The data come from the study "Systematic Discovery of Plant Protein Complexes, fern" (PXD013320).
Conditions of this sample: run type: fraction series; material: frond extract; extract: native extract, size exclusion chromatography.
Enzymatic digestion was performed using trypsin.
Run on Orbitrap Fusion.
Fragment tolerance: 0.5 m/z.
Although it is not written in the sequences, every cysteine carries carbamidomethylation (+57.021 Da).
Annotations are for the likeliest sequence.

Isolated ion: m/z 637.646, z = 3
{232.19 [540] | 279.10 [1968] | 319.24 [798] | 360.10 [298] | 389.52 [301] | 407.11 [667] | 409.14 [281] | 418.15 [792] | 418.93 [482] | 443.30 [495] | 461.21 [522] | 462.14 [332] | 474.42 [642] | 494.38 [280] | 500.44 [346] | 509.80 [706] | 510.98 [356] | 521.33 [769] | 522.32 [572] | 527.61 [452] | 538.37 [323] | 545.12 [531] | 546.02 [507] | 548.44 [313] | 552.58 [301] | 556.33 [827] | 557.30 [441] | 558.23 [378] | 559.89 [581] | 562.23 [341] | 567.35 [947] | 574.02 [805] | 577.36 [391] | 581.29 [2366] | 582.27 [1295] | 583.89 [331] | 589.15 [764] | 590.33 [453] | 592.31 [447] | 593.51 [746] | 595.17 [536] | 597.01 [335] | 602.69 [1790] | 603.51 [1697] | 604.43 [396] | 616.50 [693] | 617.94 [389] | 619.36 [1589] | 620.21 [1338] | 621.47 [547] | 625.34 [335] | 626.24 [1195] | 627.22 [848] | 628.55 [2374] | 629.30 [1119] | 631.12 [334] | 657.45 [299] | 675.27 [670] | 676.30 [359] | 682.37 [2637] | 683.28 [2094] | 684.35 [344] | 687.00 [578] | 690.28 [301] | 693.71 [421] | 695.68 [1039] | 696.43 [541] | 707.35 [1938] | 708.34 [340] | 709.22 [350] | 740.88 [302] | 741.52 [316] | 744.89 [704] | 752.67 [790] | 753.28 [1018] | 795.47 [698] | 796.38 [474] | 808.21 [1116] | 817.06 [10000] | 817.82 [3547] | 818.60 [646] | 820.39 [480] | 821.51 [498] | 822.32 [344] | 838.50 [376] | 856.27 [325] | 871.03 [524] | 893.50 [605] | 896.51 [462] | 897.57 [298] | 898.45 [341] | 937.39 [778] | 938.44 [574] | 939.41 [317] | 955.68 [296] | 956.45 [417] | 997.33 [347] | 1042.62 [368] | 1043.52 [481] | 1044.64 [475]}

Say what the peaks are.
- y2 +PY, 279.10
- y4 +NK, 521.33
- y5 +W, 707.35
- y7 +DA, 893.50
- b12^2, 567.35
- b13^2 +A, 602.69
- b14^2 +W, 695.68
- b15^2 +N, 753.28
- b16^2 +K, 817.06
- y5 13C, 708.34

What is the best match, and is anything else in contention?
GAPHPASVVMADAWNKPY
Confidence: 99%
Close rivals: -

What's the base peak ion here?
Peak at m/z 817.06, assigned b16^2: the first 16 residues (GAPHPASVVMADAWNK), charge 2+.

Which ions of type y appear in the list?
y2, y4, y5 and y7.

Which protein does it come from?
Glycine cleavage system P protein (KP509_33G048300, A0A8T2QQG9), residues 964 to 981.

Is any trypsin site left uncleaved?
None were missed.